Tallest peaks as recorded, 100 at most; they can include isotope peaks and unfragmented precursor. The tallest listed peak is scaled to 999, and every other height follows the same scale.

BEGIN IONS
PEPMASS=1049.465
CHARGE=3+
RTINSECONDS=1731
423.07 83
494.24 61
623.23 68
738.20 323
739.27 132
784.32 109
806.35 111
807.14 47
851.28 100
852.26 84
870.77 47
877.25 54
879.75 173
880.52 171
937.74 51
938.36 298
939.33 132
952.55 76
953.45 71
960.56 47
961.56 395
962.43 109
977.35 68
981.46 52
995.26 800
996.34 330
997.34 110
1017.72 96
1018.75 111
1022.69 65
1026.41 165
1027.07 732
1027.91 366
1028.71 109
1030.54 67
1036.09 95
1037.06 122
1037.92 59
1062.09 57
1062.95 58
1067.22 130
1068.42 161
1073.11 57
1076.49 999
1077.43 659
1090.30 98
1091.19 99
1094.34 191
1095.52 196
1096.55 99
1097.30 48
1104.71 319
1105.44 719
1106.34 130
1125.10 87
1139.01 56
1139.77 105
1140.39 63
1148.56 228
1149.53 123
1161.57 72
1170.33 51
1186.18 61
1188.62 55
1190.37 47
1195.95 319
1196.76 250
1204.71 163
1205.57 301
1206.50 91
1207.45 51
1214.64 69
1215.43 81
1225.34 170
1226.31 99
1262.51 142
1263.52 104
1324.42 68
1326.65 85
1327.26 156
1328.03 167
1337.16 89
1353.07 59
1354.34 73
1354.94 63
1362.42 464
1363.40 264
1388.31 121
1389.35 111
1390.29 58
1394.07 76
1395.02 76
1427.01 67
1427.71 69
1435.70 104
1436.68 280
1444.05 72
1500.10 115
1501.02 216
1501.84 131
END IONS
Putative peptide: M[+15.9949]LVDGEC[+57.0215]DHLPEQAFYMVGSIDEAFEK
Probability correct: 0.99
Theoretical neutral mass: 3145.3719 Da
Share of listed intensity explained: 50%
Bond coverage: 16 of 26
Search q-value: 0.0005
Marked peaks:
423.07: y3
494.24: y4
623.23: y5
738.20: y6
851.28: y7
938.36: y8
995.26: y9
1094.34: y10
1225.34: y11
1394.07: y24^2
1500.10: y26^2
1073.11: b9
1186.18: b10
806.35: b14^2
879.75: b15^2
961.56: b16^2
1027.07: b17^2
1076.49: b18^2
1105.44: b19^2
1148.56: b20^2
1262.51: b22^2
1362.42: b24^2
1501.02: b26^2
977.35: y9-18
870.77: b15-18^2
1017.72: b17-18^2
1195.95: b21-18^2
1427.01: b25-18^2
739.27: y6 isotope
939.33: y8 isotope
996.34: y9 isotope
1226.31: y11 isotope

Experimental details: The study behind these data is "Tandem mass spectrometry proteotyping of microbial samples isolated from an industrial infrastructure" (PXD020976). Microbial isolates from water of two industrial radionuclide storage pools were cultured and identified by tandem mass spectrometry proteotyping (phylopeptidomics). Each isolate proteome was analysed to determine its taxonomy, with no experimental comparison between conditions. The protease used was trypsin. Mass spectrometer used: LTQ Orbitrap. Fragment m/z values are accurate only to about 0.5.